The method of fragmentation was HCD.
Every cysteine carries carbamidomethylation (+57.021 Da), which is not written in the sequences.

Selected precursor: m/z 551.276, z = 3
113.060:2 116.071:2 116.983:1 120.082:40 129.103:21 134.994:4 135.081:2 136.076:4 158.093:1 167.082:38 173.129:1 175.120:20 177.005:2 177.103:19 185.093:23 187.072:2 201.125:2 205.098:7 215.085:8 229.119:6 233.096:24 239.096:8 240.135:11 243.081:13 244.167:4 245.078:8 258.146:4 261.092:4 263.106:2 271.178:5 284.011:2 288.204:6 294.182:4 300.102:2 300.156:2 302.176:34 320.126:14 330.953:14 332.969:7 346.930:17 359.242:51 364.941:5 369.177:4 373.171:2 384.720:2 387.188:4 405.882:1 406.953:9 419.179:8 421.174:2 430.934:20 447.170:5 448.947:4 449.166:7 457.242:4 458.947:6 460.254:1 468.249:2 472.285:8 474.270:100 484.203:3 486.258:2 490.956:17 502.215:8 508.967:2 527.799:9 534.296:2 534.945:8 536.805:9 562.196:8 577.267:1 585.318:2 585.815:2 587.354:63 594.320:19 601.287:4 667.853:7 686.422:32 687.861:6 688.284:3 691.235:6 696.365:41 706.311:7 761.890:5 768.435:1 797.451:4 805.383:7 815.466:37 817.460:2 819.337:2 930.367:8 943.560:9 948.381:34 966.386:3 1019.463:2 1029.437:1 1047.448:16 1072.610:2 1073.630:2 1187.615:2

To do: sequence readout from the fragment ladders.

The neutral mass of the precursor (m/z 551.276, 3+) is 1650.806 Da.

y ladder, read from the C-terminal end, beginning with water plus a proton (19.018):
y1 175.120: +156.102 = R
y2 288.204: +113.084 = L/I
y3 359.242: +71.038 = A
y4 474.270: +115.028 = D
y5 587.354: +113.084 = L/I
y6 686.422: +99.068 = V
y7 815.466: +129.044 = E
y8 943.560: +128.094 = K
y9 1072.610: +129.050 = E
Remainder from the last y ion to MH+: 579.20 = unidentified residues

b ions read from the N-terminal end; the starting point is a proton (1.007):
b2 261.092: +260.085 = possibly E + M (order not shown)
b 966.386: +705.294 = unidentified residues

Across the two ladders, b 261.092 to the complement of y 1072.610: 319.12 = unidentified residues

That gives [gap 260.085][gap 319.12]EKEVLDALR; these steps do not settle the rest. L is written for L/I.

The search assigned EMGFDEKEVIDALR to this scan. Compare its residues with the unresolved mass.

260.085 = EM (calculated 260.083)
319.12 = GFD (calculated 319.117)
Calculated mass 1650.792 Da; observed 1650.806 Da.

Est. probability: 99%
Annotated peaks:
* 474.270 = y4
* 587.354 = y5
* 359.242 = y3
* 696.365 = y12²⁺
* 120.082 = imm F
* 815.466 = y7
* 948.381 = b8-H2O
* 686.422 = y6
* 233.096 = a2
* 175.120 = y1
* 594.320 = y10²⁺
* 177.103 = internal GF-CO
* 1047.448 = b9-H2O
* 320.126 = internal GFD
* 243.081 = b2-H2O
* 240.135 = internal EK-H2O
* 943.560 = y8
* 527.799 = y9-H2O²⁺
* 536.805 = y9²⁺
* 562.196 = b5-H2O
* 472.285 = y8²⁺
* 419.179 = b7²⁺
* 245.078 = internal DE
* 502.215 = internal DEKE
* 449.166 = internal GFDE
* 667.853 = y11²⁺
* 205.098 = internal GF
* 288.204 = y2
* 229.119 = internal EV
* 761.890 = y13²⁺
* 271.178 = y2-NH3
* 447.170 = b4-H2O
* 258.146 = internal EK
* 369.177 = internal EKE-H2O
* 261.092 = b2
* 797.451 = y7-H2O
* 457.242 = y4-NH3
* 387.188 = internal EKE
* 294.182 = y5²⁺
* 966.386 = b8
* 585.815 = y10-H2O²⁺ M+1
* 300.102 = b3-H2O
* 300.156 = internal IDA
* 373.171 = internal DEK
* 201.125 = internal EV-CO
* 585.318 = y10-H2O²⁺
* 486.258 = internal EKEV
* 187.072 = internal DA
* 263.106 = internal FD
* 819.337 = b7-H2O
* 1072.610 = y9
* 158.093 = y1-NH3